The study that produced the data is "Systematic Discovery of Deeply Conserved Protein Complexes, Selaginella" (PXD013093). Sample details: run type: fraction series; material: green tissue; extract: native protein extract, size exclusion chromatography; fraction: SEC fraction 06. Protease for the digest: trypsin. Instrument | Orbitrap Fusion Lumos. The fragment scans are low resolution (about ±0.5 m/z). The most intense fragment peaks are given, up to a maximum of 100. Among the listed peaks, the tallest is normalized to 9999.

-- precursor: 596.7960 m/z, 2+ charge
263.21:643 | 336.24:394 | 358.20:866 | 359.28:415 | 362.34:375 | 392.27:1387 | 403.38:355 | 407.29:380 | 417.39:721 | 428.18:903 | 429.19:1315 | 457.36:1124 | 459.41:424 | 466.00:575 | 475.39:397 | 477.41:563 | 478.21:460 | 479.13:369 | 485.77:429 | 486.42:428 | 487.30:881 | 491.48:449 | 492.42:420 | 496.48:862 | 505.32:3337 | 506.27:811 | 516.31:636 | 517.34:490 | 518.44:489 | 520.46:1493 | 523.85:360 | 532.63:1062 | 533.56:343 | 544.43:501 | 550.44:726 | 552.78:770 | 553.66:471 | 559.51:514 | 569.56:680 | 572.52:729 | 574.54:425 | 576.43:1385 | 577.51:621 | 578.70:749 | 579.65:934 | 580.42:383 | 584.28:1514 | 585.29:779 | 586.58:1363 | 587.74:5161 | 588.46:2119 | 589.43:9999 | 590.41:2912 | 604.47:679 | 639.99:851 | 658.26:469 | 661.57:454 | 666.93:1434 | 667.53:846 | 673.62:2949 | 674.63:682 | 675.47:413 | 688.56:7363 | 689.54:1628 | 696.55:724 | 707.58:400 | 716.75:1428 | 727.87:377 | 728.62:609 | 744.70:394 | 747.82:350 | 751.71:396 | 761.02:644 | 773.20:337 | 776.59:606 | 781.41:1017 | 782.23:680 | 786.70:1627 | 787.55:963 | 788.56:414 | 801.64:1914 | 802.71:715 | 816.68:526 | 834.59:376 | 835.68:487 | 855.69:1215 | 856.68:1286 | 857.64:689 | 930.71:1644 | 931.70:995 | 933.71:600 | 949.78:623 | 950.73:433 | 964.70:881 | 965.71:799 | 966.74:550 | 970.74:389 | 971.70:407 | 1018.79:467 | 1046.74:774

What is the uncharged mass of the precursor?
That works out to 1191.577 Da: (m/z − 1.00728) × 2.

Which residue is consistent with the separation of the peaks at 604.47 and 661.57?
Measured gap 57.10 versus residue mass 57.02: a match to glycine (G).

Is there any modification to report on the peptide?
No, none.

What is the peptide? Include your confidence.
FDELVGDLER
P(correct): 99%

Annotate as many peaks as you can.
  417.39 y3
  589.43 y5
  688.56 y6
  801.64 y7
  930.71 y8
  263.21 b2
  392.27 b3
  505.32 b4
  604.47 b5
  661.57 b6
  776.59 b7
  487.30 b4-H2O
  477.41 a4
  576.43 a5
  587.74 p-H2O++
  506.27 b4 isotope
  590.41 y5 isotope
  689.54 y6 isotope
  802.71 y7 isotope
  931.70 y8 isotope

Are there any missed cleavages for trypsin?
There are none.